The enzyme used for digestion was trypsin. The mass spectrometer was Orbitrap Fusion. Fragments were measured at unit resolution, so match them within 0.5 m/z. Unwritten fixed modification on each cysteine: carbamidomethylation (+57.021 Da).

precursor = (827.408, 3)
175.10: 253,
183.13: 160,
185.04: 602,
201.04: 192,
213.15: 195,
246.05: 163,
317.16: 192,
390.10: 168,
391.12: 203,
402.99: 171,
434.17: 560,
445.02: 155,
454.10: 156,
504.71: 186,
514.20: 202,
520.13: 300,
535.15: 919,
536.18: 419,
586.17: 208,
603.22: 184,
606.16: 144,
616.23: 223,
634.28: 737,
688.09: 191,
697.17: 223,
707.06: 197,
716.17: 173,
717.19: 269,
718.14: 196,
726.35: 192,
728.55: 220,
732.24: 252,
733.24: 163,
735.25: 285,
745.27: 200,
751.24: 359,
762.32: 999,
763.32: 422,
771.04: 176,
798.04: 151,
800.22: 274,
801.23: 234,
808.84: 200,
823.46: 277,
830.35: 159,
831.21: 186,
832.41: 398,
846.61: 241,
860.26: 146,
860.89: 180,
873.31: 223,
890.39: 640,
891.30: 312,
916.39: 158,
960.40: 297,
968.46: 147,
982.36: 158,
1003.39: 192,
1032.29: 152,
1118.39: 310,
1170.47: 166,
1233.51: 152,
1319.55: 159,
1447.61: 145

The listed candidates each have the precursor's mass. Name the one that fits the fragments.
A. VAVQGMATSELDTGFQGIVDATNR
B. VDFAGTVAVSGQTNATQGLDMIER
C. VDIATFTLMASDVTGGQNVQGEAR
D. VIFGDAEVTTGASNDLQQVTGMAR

D, that is, VIFGDAEVTTGASNDLQQVTGMAR. Matches among the b and y ions: 4 for A, 3 for B, 3 for C and 16 for D.

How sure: 0.99
Ion assignments:
- 175.10: y1
- 185.04: a2
- 213.15: b2
- 246.05: y2
- 434.17: y4
- 514.20: b5-H2O
- 535.15: y5
- 536.18: y5 13C
- 603.22: b6
- 634.28: y6
- 732.24: b7
- 745.27: y7-NH3
- 762.32: y7
- 763.32: y7 13C
- 890.39: y8
- 891.30: y8 13C
- 1003.39: y9
- 1032.29: y20++
- 1118.39: y10 or b22++
- 1319.55: y12
- 1447.61: y14